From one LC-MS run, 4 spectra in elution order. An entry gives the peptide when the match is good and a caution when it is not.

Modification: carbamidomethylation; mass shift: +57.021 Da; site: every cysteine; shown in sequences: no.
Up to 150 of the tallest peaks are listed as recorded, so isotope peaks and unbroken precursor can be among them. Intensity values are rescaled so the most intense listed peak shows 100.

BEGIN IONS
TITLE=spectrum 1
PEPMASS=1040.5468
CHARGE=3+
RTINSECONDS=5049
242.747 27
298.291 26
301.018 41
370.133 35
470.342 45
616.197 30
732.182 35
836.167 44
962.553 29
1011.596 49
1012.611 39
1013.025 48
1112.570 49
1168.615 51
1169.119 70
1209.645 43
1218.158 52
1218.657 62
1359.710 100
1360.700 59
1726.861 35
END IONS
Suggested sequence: AINGNTIVLAQGLKN[Deamidated]DHPANDIVTVEFVR
Assignment confidence: speculative, 30%
Could also be: AIN[Deamidated]GNTIVLAQGLKNDHPANDIVTVEFVR (speculative, 20%); AINGN[Deamidated]TIVLAQGLKNDHPANDIVTVEFVR (speculative, 5%)
Positional isomers that this scan does not fully resolve.
What each peak is for the first candidate: 962.553 is y8 | 1013.025 is y18++ | 1112.570 is y20++ | 1209.645 is y22-H2O++ | 1359.710 is y12 | 1726.861 is y15

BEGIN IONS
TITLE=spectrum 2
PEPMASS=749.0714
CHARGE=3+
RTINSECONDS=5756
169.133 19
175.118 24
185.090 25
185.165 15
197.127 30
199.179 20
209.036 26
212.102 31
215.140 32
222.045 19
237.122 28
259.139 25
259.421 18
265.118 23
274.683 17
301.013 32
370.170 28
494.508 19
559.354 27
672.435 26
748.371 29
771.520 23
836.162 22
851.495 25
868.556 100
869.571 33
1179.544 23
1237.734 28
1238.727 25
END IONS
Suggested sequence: TYIDGAALMAPSGQPVIGLTLR via the M+1 peak
Assignment confidence: good, 90%
Could also be: none close
Modified residues: none
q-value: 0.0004
From protein: Putative transcription regulator with HTH domain (NITMOv2_4357, A0A0K2GIE3)
Taxon: Nitrospira moscoviensis
What each peak is: 175.118 is y1 | 237.122 is a2 | 265.118 is b2 | 370.170 is internal PSGQ | 559.354 is y5 | 672.435 is y6 | 771.520 is y7 | 868.556 is y8 | 1237.734 is y12

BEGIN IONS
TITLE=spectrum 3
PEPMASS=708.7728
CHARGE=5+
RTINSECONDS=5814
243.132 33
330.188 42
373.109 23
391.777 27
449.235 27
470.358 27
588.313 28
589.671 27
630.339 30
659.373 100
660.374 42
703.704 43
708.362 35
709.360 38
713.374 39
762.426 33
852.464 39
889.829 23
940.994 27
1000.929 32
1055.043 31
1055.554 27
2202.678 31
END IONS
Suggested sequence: DLKDGIAASGFLELPMQVDHSITLSQLPLHHR via the M+1 peak
Assignment confidence: tentative, 60%
Could also be: none close
What each peak is: 243.132 is internal LE | 330.188 is y5++ | 449.235 is y3 | 659.373 is y5 | 660.374 is y5 isotope | 703.704 is y18+++ | 713.374 is b7 | 940.994 is y16++ | 1055.043 is y18++ | 1055.554 is y18++ isotope

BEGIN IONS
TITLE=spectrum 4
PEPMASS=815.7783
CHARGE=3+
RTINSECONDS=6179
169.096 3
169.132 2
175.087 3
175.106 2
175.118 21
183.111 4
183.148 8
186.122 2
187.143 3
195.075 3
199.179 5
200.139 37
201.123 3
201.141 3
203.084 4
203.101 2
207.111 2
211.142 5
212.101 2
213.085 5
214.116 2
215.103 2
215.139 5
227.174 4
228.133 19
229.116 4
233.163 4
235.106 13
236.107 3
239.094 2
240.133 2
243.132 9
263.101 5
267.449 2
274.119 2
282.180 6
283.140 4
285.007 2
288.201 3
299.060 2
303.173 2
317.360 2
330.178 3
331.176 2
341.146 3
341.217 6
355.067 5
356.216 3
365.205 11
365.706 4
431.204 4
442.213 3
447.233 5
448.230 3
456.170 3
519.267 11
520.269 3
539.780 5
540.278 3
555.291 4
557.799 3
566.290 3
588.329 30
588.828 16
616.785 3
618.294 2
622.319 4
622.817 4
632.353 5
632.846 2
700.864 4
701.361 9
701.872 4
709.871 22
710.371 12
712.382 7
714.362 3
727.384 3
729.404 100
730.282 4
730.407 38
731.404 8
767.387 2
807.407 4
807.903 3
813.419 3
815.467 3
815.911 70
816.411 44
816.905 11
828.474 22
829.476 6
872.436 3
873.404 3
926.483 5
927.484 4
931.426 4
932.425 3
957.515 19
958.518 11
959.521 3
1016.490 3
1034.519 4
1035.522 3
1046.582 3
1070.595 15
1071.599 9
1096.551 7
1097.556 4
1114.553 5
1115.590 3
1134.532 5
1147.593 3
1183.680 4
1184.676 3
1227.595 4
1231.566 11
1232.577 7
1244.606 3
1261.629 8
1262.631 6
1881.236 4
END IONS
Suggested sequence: NILDDKNITSFILEVPIACLR via the M+1 peak
Assignment confidence: firm, 99%
Could also be: none close
Modified residues: only the fixed ones
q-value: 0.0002
From protein: DUF4331 domain-containing protein (NITMOv2_0564, A0A0K2G7U3)
Taxon: Nitrospira moscoviensis
What each peak is: 175.118 is y1 | 183.148 is internal PI-CO | 187.143 is internal IT-CO | 199.179 is internal IL-CO | 200.139 is a2 | 201.123 is internal LD-CO | 201.141 is a2 isotope | 207.111 is internal SF-CO | 211.142 is internal PI | 215.139 is internal IT | 227.174 is internal IL | 228.133 is b2 | 229.116 is internal LD | 235.106 is internal SF | 243.132 is internal LE | 274.119 is internal CL | 282.180 is internal PIA | 288.201 is y2 | 341.217 is b3 | 356.216 is internal ILE | 365.205 is y6++ | 365.706 is y6++ isotope | 431.204 is y3-NH3 | 442.213 is internal PIAC | 448.230 is y3 | 519.267 is y4 | 520.269 is y4 isotope | 555.291 is internal PIACL | 622.319 is b11-H2O++ | 622.817 is b11-H2O++ isotope | 632.353 is y5 | 712.382 is y6-NH3 | 729.404 is y6 | 730.407 is y6 isotope | 731.404 is y6 2nd isotope | 828.474 is y7 | 829.476 is y7 isotope | 926.483 is b8 | 927.484 is b8 isotope | 957.515 is y8 | 958.518 is y8 isotope | 959.521 is y8 2nd isotope | 1070.595 is y9 | 1071.599 is y9 isotope | 1096.551 is b10-H2O | 1097.556 is b10-H2O isotope | 1114.553 is b10 | 1183.680 is y10 | 1184.676 is y10 isotope | 1244.606 is b11-NH3 | 1261.629 is b11 | 1262.631 is b11 isotope

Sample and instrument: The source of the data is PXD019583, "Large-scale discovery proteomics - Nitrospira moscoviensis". The sample material stems from Nitrospira moscoviensis. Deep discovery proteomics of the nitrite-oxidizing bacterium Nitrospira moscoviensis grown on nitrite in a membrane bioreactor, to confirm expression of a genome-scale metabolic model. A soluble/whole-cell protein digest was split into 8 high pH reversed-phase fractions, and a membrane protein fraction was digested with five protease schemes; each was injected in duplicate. Experimental condition: run type: fraction series; strain: M-1; genome: NZ_CP011801.1; material: cells; medium: NOB mineral salts medium with nitrite; setting: membrane bioreactor, steady state; extract: soluble protein fraction, high pH reversed-phase fractionated; fraction: high pH fraction 7. The protease here was trypsin. The instrument used was Q Exactive.